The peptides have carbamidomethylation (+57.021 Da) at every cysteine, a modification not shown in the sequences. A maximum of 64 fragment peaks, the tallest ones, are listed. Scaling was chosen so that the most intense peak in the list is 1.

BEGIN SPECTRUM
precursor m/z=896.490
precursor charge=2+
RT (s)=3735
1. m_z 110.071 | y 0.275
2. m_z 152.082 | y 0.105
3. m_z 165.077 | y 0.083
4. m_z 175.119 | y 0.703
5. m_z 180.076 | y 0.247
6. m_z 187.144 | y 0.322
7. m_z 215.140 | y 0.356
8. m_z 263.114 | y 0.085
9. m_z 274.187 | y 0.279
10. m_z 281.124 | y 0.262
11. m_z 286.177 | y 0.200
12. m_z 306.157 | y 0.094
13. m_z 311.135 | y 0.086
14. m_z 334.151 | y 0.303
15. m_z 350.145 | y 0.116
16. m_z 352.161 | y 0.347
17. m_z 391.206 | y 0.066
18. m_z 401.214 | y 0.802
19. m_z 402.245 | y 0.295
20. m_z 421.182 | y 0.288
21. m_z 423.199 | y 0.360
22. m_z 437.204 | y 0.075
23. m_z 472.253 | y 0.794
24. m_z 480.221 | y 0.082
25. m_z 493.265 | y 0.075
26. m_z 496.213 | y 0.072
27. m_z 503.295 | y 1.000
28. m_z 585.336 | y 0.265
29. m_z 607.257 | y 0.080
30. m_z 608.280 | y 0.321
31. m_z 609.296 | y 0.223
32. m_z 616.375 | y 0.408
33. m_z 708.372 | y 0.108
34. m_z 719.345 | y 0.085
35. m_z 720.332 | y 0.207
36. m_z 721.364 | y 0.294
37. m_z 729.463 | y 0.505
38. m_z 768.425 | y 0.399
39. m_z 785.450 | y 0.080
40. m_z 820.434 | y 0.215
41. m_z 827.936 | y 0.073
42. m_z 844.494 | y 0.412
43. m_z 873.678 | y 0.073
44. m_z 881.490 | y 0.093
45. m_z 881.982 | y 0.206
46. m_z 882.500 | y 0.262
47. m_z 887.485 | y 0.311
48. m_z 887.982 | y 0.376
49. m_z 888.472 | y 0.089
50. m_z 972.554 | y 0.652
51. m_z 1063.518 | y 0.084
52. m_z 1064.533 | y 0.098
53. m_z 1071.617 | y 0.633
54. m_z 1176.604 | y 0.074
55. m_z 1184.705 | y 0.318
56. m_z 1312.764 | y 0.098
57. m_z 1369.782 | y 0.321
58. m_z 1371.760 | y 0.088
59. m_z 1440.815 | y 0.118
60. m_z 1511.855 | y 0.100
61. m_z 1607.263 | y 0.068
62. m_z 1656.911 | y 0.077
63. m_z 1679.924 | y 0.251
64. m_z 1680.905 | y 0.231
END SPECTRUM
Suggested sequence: (ac)-HTAAGQLVQDLLTQVR
Conf.: near certain, 99%
PTMs: acetylation on the N-terminus | Chemical formula: C77H130N24O25 | Calculated monoisotopic mass: 1790.9639 Da | Matched intensity: 64% | Bonds covered: 15 of 15 | Protein match: Ras and Rab interactor 1 (RIN1, Q13671) | Protein's organism: Homo sapiens | Stretches of unproven order: none
Fragment annotation: {"175.119": "y1", "274.187": "y2", "402.245": "y3", "503.295": "y4", "616.375": "y5", "729.463": "y6", "844.494": "y7", "972.554": "y8", "1071.617": "y9", "1184.705": "y10", "1312.764": "y11", "1369.782": "y12", "1440.815": "y13", "1511.855": "y14", "180.076": "b1", "281.124": "b2", "352.161": "b3", "423.199": "b4", "480.221": "b5", "608.280": "b6", "721.364": "b7", "820.434": "b8", "1063.518": "b10", "1176.604": "b11", "263.114": "b2-18", "334.151": "b3-18", "152.082": "a1", "887.485": "parent-18(2+)", "887.982": "parent-17(2+)", "187.144": "internal LT-28", "215.140": "internal LT", "110.071": "immonium H"}

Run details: Biological source: Homo sapiens. Proteins were cut into peptides with trypsin. Fragmented using HCD.